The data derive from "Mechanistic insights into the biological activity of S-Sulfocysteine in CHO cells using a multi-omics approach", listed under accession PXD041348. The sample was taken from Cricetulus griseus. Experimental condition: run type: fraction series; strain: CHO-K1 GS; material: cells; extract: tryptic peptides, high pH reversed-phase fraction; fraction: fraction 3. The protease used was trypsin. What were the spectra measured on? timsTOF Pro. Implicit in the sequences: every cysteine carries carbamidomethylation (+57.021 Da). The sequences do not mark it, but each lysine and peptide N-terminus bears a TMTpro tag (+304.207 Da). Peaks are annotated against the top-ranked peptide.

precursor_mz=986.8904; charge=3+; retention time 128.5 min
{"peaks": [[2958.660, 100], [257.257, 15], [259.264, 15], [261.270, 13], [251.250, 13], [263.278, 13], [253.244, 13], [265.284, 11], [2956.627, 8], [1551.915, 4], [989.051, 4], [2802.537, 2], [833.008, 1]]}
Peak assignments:
y(8) 1551.915
y(9)++ 833.008
precursor 2958.660
Peptide: FGAQQDTIEIPEKDLVDK
Estimated confidence: toss-up, 60%
Measured neutral mass: 2957.649 Da